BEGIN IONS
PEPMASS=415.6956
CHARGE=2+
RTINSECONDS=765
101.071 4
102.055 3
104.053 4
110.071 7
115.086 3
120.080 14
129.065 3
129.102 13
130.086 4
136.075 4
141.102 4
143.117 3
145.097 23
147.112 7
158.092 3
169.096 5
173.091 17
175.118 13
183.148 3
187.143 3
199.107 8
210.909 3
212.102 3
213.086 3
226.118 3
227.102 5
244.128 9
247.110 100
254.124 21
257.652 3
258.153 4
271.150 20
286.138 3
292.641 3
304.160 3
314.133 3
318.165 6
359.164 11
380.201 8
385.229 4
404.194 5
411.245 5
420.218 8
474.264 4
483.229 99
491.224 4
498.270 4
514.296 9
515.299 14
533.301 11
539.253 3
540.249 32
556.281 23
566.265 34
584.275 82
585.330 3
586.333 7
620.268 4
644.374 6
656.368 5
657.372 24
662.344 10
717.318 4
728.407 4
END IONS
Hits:
1) NRPDTPM (0.55)
Precursor neutral mass: 829.377 Da
What each peak is:
104.053 Imm-M
199.107 int(TP)
213.086 int(PD)
247.110 y2
254.124 b2-NH3
271.150 b2
292.641 b5²⁺
314.133 int(PDT)
483.229 b4
556.281 a5
566.265 b5-H2O
584.275 b5

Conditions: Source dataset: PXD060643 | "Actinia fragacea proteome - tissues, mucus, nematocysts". Organism(s): Actinia fragacea. Recorded for this sample: extract: SDT buffer protein extract, trypsin digest. Enzyme: trypsin. Instrument for these spectra: Q Exactive HF.